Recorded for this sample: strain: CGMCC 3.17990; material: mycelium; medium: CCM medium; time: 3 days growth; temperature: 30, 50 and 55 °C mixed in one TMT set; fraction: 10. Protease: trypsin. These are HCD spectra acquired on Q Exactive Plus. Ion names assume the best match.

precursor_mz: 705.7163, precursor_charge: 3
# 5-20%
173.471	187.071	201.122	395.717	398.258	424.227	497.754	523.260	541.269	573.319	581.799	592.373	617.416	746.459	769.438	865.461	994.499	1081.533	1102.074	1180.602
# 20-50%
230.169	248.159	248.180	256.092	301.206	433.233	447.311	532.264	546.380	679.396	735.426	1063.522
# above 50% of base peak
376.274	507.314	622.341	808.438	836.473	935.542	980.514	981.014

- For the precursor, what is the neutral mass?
  Using (m/z − 1.00728) × 3, the mass is 2114.127 Da.

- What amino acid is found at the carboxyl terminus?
  It is lysine (K).

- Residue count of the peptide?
  A total of 16 residues.

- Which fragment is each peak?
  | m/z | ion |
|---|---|
| 376.274 | y1 |
| 507.314 | y2 |
| 622.341 | y3 |
| 735.426 | y4 |
| 836.473 | y5 |
| 935.542 | y6 |
| 301.206 | b1 |
| 398.258 | b2 |
| 679.396 | b5 |
| 808.438 | b6 |
| 865.461 | b7 |
| 994.499 | b8 |
| 1081.533 | b9 |
| 1180.602 | b10 |
| 1063.522 | b9-H2O |
| 187.071 | internal EG |
| 201.122 | internal VT |
| 230.169 | whole tag |

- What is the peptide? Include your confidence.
  [+229.1629]-APPPSEGESVVTIDMK[+229.1629]
Assignment confidence: confident, 99%